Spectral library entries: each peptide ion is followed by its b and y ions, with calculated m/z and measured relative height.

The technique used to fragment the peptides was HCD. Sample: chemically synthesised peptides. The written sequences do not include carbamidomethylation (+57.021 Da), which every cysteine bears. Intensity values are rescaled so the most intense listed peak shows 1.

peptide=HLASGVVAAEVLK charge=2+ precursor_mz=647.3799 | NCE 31
147.1128 : 0.28 = y1
251.1503 : 1.00 = b2
260.1969 : 0.18 = y2
322.1874 : 0.11 = b3
332.6925 : 0.02 = b7(2+)
359.2653 : 0.07 = y3
368.2110 : 0.08 = b8(2+)
403.7296 : 0.14 = b9(2+)
409.2194 : 0.04 = b4
466.2408 : 0.03 = b5
468.2509 : 0.08 = b10(2+)
488.3079 : 0.05 = y4
517.7851 : 0.03 = b11(2+)
559.3450 : 0.05 = y5
565.3093 : 0.30 = b6
630.3821 : 0.08 = y6
664.3777 : 0.09 = b7
729.4505 : 0.07 = y7
735.4148 : 0.07 = b8
806.4519 : 0.06 = b9
828.5189 : 0.02 = y8
885.5404 : 0.05 = y9
935.4945 : 0.16 = b10
972.5724 : 0.19 = y10
1034.5629 : 0.09 = b11
1043.6095 : 0.58 = y11
1147.6470 : 0.04 = b12
1156.6936 : 0.13 = y12

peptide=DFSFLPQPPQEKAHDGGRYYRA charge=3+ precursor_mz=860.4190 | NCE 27
263.1026 : 0.05 = b2
350.1347 : 0.09 = b3
421.7170 : 0.03 = y7(2+)
497.2031 : 0.07 = b4
610.2871 : 0.06 = b5
647.3260 : 0.01 = y11(2+)
824.4030 : 0.04 = y14(2+)
842.4268 : 0.06 = y7
872.9293 : 0.36 = y15(2+)
936.9586 : 0.03 = y16(2+)
985.4850 : 1.00 = y17(2+)
1042.0270 : 0.09 = y18(2+)
1115.5613 : 0.03 = y19(2+)
1159.0773 : 0.03 = y20(2+)

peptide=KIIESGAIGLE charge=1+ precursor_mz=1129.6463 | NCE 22
355.2704 : 0.01 = b3
431.2500 : 0.02 = y4
484.3130 : 0.09 = b4
571.3450 : 0.07 = b5
628.3665 : 0.07 = b6
646.3406 : 0.05 = y7
699.4036 : 0.34 = b7
775.3832 : 0.06 = y8
812.4876 : 1.00 = b8
869.5091 : 0.22 = b9
888.4673 : 0.06 = y9
982.5931 : 0.76 = b10
1001.5513 : 0.02 = y10

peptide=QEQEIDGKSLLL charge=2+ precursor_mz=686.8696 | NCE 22
132.1019 : 0.21 = y1
245.1860 : 0.71 = y2
258.1085 : 0.50 = b2
358.2700 : 0.03 = y3
386.1670 : 0.16 = b3
445.3021 : 0.06 = y4
508.2382 : 0.06 = b9(2+)
515.2096 : 0.20 = b4
558.3190 : 0.10 = y10(2+)
564.7802 : 0.34 = b10(2+)
573.3970 : 0.05 = y5
621.3223 : 1.00 = b11(2+)
628.2937 : 0.35 = b5
630.4185 : 0.35 = y6
743.3206 : 0.20 = b6
745.4454 : 0.86 = y7
800.3421 : 0.08 = b7
858.5295 : 0.46 = y8
928.4371 : 0.10 = b8
987.5721 : 0.32 = y9
1015.4691 : 0.06 = b9
1115.6306 : 0.32 = y10
1128.5531 : 0.47 = b10
1241.6372 : 0.05 = b11

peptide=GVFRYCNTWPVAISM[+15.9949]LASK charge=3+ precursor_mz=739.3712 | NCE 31
147.1128 : 0.13 = y1
157.0972 : 0.02 = b2
234.1448 : 0.11 = y2
305.1819 : 0.10 = y3
418.2660 : 0.05 = y4
449.2054 : 0.03 = b7(2+)
460.2667 : 0.04 = b4
499.7293 : 0.19 = b8(2+)
516.7916 : 0.45 = y10(2+)
565.3014 : 0.03 = y5
623.3300 : 0.10 = b5
652.3334 : 0.30 = y6
765.4175 : 0.19 = y7
783.3607 : 0.10 = b6
826.4061 : 0.11 = b14(2+)
836.4546 : 0.58 = y8
897.4036 : 0.19 = b7
935.5230 : 0.20 = y9
998.4512 : 0.76 = b8
1032.5758 : 1.00 = y10
1184.5305 : 0.50 = b9

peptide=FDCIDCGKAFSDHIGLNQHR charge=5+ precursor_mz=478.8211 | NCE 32
156.5926 : 0.05 = y2(2+)
175.1190 : 0.29 = y1
220.6219 : 0.02 = y3(2+)
263.1026 : 0.31 = b2
277.6433 : 0.06 = y4(2+)
312.1779 : 0.23 = y2
325.5141 : 0.07 = y8(3+)
334.1854 : 0.04 = y5(2+)
362.6961 : 0.20 = y6(2+)
392.8671 : 0.02 = y10(3+)
419.2381 : 0.26 = y7(2+)
423.1333 : 0.13 = b3
440.2365 : 0.13 = y3
441.8899 : 0.02 = y11(3+)
465.5690 : 0.02 = y12(3+)
487.7676 : 0.22 = y8(2+)
527.2745 : 0.08 = y14(3+)
545.2811 : 0.06 = y9(2+)
554.2794 : 0.27 = y4
580.6180 : 0.34 = y15(3+)
588.7971 : 0.17 = y10(2+)
618.9603 : 0.73 = y16(3+)
656.6550 : 0.37 = y17(3+)
662.3312 : 0.19 = y11(2+)
667.3634 : 0.12 = y5
697.8499 : 0.30 = y12(2+)
724.3849 : 1.00 = y6
761.8973 : 0.05 = y13(2+)
790.4080 : 0.14 = y14(2+)
837.4689 : 0.20 = y7
870.4233 : 0.04 = y15(2+)
927.9368 : 0.05 = y16(2+)
974.5279 : 0.03 = y8

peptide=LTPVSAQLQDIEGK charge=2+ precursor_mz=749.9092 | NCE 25
147.1128 : 0.01 = y1
204.1343 : 0.03 = y2
215.1390 : 0.04 = b2
312.1918 : 0.01 = b3
333.1768 : 0.02 = y3
411.2602 : 0.01 = b4
446.2609 : 0.01 = y4
465.7482 : 0.01 = y8(2+)
498.2922 : 0.01 = b5
501.2667 : 0.01 = y9(2+)
544.7828 : 0.01 = y10(2+)
561.2878 : 0.02 = y5
569.3293 : 0.01 = b6
594.3170 : 0.01 = y11(2+)
642.8433 : 1.00 = y12(2+)
689.3464 : 0.03 = y6
693.3672 : 0.04 = y13(2+)
697.3879 : 0.01 = b7
802.4305 : 0.03 = y7
810.4720 : 0.01 = b8
930.4891 : 0.03 = y8
938.5306 : 0.01 = b9
1001.5262 : 0.04 = y9
1053.5575 : 0.01 = b10
1088.5582 : 0.14 = y10
1166.6416 : 0.01 = b11
1187.6266 : 0.02 = y11
1284.6794 : 0.09 = y12
1295.6842 : 0.01 = b12
1352.7056 : 0.01 = b13
1385.7271 : 0.01 = y13

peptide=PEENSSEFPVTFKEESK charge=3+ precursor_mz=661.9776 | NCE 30
147.1128 : 0.21 = y1
227.1026 : 0.55 = b2
234.1448 : 0.44 = y2
356.1452 : 0.32 = b3
363.1874 : 0.11 = y3
384.2003 : 0.08 = y6(2+)
434.7242 : 0.20 = y7(2+)
470.1881 : 0.19 = b4
484.2584 : 0.04 = y8(2+)
492.2300 : 0.16 = y4
532.7848 : 1.00 = y9(2+)
557.2202 : 0.15 = b5
606.3190 : 0.43 = y10(2+)
620.3250 : 0.22 = y5
644.2522 : 0.06 = b6
714.3563 : 0.09 = y12(2+)
757.8723 : 0.12 = y13(2+)
767.3934 : 0.34 = y6
773.2948 : 0.73 = b7
811.3727 : 0.07 = b14(2+)
814.8937 : 0.14 = y14(2+)
868.4411 : 0.96 = y7
875.8940 : 0.07 = b15(2+)
879.4150 : 0.40 = y15(2+)
920.3632 : 0.41 = b8
943.9363 : 0.19 = y16(2+)
967.5095 : 0.29 = y8
1064.5623 : 0.91 = y9
1211.6306 : 0.14 = y10

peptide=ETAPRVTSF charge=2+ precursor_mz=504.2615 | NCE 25
166.0863 : 1.00 = y1
231.0975 : 0.17 = b2
253.1183 : 0.81 = y2
302.1347 : 0.04 = b3
353.6978 : 0.37 = y6(2+)
354.1660 : 0.06 = y3
378.2060 : 0.01 = b7(2+)
389.2163 : 0.14 = y7(2+)
421.7220 : 0.01 = b8(2+)
439.7402 : 0.02 = y8(2+)
453.2344 : 0.02 = y4
555.2885 : 0.01 = b5
609.3355 : 0.11 = y5
654.3569 : 0.03 = b6
706.3882 : 0.89 = y6
755.4046 : 0.13 = b7
777.4254 : 0.49 = y7
842.4366 : 0.14 = b8
878.4730 : 0.05 = y8

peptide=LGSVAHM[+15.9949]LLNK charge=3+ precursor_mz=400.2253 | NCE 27
131.0815 : 0.03 = y2(2+)
147.1128 : 0.19 = y1
171.1128 : 0.22 = b2
244.1656 : 0.06 = y4(2+)
261.1557 : 0.14 = y2
386.2127 : 0.36 = y6(2+)
421.7313 : 0.17 = y7(2+)
471.2655 : 0.12 = y8(2+)
514.7815 : 0.29 = y9(2+)
543.2922 : 1.00 = y10(2+)
634.3593 : 0.09 = y5
712.3447 : 0.06 = b7
771.4182 : 0.09 = y6
825.4287 : 0.05 = b8
842.4553 : 0.12 = y7

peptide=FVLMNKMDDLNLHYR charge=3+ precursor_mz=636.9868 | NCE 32
175.1190 : 0.40 = y1
238.1242 : 0.09 = y3(2+)
247.1441 : 0.91 = b2
294.6663 : 0.13 = y4(2+)
338.1823 : 0.28 = y2
360.2282 : 0.12 = b3
408.2298 : 0.13 = y6(2+)
475.2412 : 0.50 = y3
588.7770 : 0.16 = y9(2+)
605.3116 : 0.08 = b5
652.8244 : 0.27 = y10(2+)
702.3682 : 0.46 = y5
709.8459 : 0.47 = y11(2+)
775.3661 : 0.61 = y12(2+)
815.4523 : 0.32 = y6
831.9081 : 1.00 = y13(2+)
881.4424 : 0.13 = y14(2+)
930.4792 : 0.36 = y7
1045.5061 : 0.48 = y8
1176.5466 : 0.58 = y9